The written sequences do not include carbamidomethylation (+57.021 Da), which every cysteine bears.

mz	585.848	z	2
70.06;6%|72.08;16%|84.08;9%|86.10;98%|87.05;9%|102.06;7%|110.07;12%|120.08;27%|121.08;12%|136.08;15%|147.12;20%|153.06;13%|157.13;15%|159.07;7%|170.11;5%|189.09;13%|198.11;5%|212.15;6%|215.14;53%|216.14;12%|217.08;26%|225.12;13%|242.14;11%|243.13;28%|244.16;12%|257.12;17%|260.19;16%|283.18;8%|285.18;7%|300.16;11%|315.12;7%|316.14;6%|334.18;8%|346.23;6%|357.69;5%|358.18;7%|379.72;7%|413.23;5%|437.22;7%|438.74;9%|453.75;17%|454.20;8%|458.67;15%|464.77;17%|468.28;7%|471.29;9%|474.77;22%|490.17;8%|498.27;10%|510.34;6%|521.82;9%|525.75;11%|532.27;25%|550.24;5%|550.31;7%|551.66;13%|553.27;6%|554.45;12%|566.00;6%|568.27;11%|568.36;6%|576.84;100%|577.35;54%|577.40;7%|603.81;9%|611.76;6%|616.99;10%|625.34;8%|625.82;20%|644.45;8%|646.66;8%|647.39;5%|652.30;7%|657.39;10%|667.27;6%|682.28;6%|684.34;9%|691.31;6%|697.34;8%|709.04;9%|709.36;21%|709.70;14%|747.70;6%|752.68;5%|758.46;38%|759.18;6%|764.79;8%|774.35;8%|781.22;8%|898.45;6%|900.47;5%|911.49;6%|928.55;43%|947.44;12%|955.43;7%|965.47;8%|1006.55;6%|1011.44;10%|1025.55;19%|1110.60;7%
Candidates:
#1 EIGLTFHLLK (0.99)
Modifications: none
Calculated monoisotopic mass: 1169.6808 Da
Matched intensity: 36%
Backbone bonds with an ion: 6 of 9
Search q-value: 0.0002
Observed mass: 1169.681 Da
Order taken from the database: E1-I2, T5-F6, H7-L8
Assigned peaks: 84.08 Imm-K-NH3; 86.10 Imm-L/I; 102.06 a1; 110.07 Imm-H; 120.08 Imm-F; 147.12 y1; 215.14 a2; 225.12 b2-H2O; 243.13 b2; 260.19 y2; 300.16 b3; 510.34 y4; 576.84 precursor-H2O++; 758.46 y6; 911.49 b8; 928.55 y8

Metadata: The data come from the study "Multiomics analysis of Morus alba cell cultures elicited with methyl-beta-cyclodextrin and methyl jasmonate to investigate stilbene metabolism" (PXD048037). Sample organism: Morus alba. Recorded for this sample: material: suspension culture cells; extract: total protein, phenol extraction, tryptic digest; time: 72 h. Proteins were subjected to digestion with trypsin. Measured on 6550 iFunnel Q-TOF LC/MS (CID).